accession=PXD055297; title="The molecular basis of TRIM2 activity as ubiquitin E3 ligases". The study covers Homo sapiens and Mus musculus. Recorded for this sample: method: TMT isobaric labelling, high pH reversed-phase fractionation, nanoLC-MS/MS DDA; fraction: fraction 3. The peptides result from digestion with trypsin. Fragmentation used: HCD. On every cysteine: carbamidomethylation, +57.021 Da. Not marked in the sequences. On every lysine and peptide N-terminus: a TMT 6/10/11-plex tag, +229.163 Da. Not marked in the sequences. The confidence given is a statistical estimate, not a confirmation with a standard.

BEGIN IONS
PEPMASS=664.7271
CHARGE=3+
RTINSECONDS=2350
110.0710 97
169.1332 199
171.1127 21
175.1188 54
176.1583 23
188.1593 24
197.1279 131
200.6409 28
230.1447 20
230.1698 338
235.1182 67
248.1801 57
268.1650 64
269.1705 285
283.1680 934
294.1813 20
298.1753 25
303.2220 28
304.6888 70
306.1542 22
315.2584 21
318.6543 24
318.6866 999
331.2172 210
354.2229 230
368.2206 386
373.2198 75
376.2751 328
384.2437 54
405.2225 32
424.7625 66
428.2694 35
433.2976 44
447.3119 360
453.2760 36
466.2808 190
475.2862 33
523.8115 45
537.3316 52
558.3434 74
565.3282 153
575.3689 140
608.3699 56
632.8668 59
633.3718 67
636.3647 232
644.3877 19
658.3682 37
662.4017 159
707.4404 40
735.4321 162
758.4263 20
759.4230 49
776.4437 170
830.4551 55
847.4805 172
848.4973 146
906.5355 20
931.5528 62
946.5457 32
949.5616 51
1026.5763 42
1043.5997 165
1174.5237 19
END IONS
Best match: TPHAVLTPVANSQAK, probability 0.99
Theoretical neutral mass: 1991.1570 Da
Mass error: +1.3 ppm
Intensity explained: 82%
Bond coverage: 14 of 14
Protein's organism: Mus musculus
Precursor neutral mass: 1991.159 Da
Residues the ladder does not order: none
Fragment matches:
- imm H, 110.07
- int PV-CO, 169.13
- int AV, 171.11
- int PV, 197.13
- cleaved tag, 230.17
- int PH, 235.12
- int PVA, 268.17
- b3²⁺, 283.17
- int TPV, 298.18
- a1, 303.22
- int PHA, 306.15
- b4²⁺, 318.69
- b1, 331.22
- b5²⁺, 368.22
- y1, 376.28
- int PHAV, 405.22
- b6²⁺, 424.76
- b2, 428.27
- y2, 447.31
- b7-H2O²⁺, 466.28
- b7²⁺, 475.29
- b8²⁺, 523.81
- a3, 537.33
- y3-NH3, 558.34
- b3, 565.33
- y3, 575.37
- a4, 608.37
- b4, 636.36
- y4-H2O, 644.39
- y4, 662.40
- a5, 707.44
- b5, 735.43
- y5-H2O, 758.43
- y5-NH3, 759.42
- y5, 776.44
- y6-NH3, 830.46
- y6, 847.48
- b7-H2O, 931.55
- y7, 946.55
- b7, 949.56
- y8-NH3, 1026.58
- y8, 1043.60